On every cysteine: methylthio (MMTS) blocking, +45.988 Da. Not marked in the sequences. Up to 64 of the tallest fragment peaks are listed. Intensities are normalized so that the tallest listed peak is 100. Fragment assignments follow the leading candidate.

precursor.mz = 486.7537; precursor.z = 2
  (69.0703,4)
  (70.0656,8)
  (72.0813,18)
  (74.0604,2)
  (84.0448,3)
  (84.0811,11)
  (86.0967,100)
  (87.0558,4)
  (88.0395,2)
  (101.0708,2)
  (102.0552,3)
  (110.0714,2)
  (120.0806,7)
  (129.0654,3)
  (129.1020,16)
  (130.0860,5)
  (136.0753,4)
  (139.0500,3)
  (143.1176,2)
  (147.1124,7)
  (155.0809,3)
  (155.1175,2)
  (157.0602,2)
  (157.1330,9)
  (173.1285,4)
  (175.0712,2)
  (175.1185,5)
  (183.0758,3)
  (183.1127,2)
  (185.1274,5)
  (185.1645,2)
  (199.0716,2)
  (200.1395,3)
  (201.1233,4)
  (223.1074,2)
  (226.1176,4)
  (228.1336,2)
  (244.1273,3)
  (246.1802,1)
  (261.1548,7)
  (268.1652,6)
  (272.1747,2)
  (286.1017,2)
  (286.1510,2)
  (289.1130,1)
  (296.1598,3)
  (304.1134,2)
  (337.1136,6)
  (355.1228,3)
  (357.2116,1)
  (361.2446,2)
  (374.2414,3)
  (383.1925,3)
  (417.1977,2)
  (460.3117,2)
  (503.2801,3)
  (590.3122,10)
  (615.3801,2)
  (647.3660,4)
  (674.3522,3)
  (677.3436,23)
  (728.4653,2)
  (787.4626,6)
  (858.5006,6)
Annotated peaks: 147.1124 is y(1) +K; 261.1548 is y(2) +N; 374.2414 is y(3) +L; 503.2801 is y(4) +E; 590.3122 is y(5) +S; 677.3436 is y(6) +S; 183.0758 is b(2) +(-17.03)-QA; 296.1598 is b(3) +I; 383.1925 is b(4) +S; 129.1020 is y(1)-H2O; 130.0860 is y(1)-NH3; 244.1273 is y(2)-NH3; 357.2116 is y(3)-NH3; 84.0448 is a(1); 155.0809 is a(2); 268.1652 is a(3); 157.0602 is internal-SS-H2O; 157.1330 is internal-AI-CO; 173.1285 is internal-IS-CO; 175.0712 is internal-SS; 183.1127 is internal-IS-H2O; 185.1274 is internal-AI; 200.1395 is internal-LN-CO; 201.1233 is internal-IS; 228.1336 is internal-LN; 286.1017 is internal-SSE-H2O; 304.1134 is internal-SSE; 417.1977 is internal-ISSE; 84.0811 is imm K-NH3; 86.0967 is imm L/I; 87.0558 is imm N; 101.0708 is imm Q; 102.0552 is imm E
Top candidate: (-17.03)-QAISSELNK (prob. 0.99)
Mods: cyclisation to pyroglutamate on the N-terminus
Molecular formula: C41H69N11O16
Calculated mass: 971.4924 Da
Mass error: +0.5 ppm
Share of listed intensity explained: 69%
Cleavages seen: 7 of 8
Precursor neutral mass: 971.493 Da

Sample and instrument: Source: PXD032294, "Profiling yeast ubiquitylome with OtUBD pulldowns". The sample was sourced from Saccharomyces cerevisiae. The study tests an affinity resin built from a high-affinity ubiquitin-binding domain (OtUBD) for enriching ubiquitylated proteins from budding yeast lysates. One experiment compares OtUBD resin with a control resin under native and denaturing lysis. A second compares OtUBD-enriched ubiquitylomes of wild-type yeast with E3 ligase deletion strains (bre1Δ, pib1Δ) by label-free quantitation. Conditions of this sample: material: whole cell lysate, affinity pulldown eluate; medium: YPD; time: mid-exponential phase. The proteins were cleaved with trypsin. These spectra were measured on Q Exactive.